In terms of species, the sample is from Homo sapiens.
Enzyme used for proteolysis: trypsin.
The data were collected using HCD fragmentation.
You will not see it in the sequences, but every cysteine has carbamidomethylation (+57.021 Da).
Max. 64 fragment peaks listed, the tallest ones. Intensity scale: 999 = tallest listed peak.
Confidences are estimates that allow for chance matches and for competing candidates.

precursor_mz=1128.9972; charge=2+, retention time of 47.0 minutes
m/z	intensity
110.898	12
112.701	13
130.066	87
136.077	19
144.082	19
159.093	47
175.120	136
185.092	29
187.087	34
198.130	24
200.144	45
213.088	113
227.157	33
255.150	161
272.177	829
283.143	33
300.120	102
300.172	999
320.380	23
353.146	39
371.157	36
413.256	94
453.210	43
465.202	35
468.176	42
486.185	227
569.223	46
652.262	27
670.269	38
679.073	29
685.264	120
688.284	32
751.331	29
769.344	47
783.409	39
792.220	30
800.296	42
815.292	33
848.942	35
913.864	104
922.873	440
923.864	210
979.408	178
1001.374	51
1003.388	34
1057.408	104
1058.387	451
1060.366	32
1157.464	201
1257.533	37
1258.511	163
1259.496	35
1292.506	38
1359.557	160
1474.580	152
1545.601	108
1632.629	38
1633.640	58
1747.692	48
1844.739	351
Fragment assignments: y1 +R (175.120) | y3 +YD (453.210) | y8 (1001.374) | y9 +G (1058.387) | y10 +V (1157.464) | y11 +T (1258.511) | y12 +T (1359.557) | y13 +D (1474.580) | y14 +A (1545.601) | y15 +S (1632.629) | y16 +D (1747.692) | y17 +P (1844.739) | y17²⁺ (922.873) | y18²⁺ +I (979.408) | b2 +WL (300.172) | b3 +I (413.256) | b7 (783.409) | y17-H2O²⁺ (913.864) | a2 (272.177) | int(PD-CO) (185.092) | int(PD) (213.088) | int(PDS) (300.120) | int(PDSA) (371.157) | int(PDSAD) (486.185) | Y immonium (136.077) | W immonium (159.093) | y15 iso1 (1633.640)
Proposed sequence: WLIPDSADTTVGN[Deamidated]SDCAYDR
Certainty: 99%
Lower-ranked matches: none close
Modifications: deamidation on N13
Elemental formula: C95H141N25O37S
Calculated monoisotopic mass: 2255.9641 Da
Error: +7.0 ppm
Matched intensity: 77%
Protein match: Deoxyribonuclease-1-like 2 (DNASE1L2, Q92874)
Organism: Homo sapiens